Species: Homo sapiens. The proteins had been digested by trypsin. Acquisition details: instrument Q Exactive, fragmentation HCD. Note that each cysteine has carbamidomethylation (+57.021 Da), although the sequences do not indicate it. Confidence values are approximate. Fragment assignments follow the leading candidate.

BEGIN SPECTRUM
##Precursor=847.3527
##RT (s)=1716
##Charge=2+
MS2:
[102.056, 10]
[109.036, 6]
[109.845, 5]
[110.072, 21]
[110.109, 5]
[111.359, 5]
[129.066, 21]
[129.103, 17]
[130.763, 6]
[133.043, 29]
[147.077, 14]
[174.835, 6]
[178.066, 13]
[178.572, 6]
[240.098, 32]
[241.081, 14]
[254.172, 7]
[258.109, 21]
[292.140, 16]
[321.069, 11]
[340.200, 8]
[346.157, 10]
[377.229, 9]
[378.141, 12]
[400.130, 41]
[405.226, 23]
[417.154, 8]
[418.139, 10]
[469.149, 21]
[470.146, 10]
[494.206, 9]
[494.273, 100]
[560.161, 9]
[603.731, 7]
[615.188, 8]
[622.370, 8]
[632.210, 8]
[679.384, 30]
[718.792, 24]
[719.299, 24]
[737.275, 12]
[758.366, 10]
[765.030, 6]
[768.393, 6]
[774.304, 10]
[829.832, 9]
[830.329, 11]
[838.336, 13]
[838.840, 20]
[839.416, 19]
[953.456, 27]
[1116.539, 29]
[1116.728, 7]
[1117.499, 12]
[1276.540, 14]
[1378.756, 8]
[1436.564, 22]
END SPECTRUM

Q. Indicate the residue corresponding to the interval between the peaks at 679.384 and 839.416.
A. The two peaks differ by 160.032; this matches cysteine (C) with carbamidomethylation, residue mass 160.031.

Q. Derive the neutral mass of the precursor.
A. Multiplying (m/z − 1.00728) by 2 gives a neutral mass of 1692.691 Da.

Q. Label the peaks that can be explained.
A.
y5: 494.27
b3-H2O: 400.13
b2-H2O: 240.10
y7: 679.38
y10: 1116.54
imm. C(cam): 133.04
y9: 953.46
y12^2+ isotope: 719.30
y12^2+: 718.79
internal-PGHL: 405.23
y12: 1436.56
b2: 258.11
imm. H: 110.07
precursor-NH3^2+: 838.84
y8: 839.42
internal-PGH: 292.14
y11: 1276.54
b2-NH3: 241.08
precursor-H2O^2+: 838.34
b12-H2O^2+: 737.28
internal-CC: 321.07
a1: 102.06
b3: 418.14
y13-NH3^2+: 774.30
b4-H2O: 560.16
y3: 340.20
y6: 622.37

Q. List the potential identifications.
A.
  EQCCYNCGKPGHLA (0.99)

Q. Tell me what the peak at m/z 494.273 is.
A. The ion y5 gives the peak at m/z 494.273; it corresponds to the last 5 residues (PGHLA), charge 1+.

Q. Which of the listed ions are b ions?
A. b2 and b3.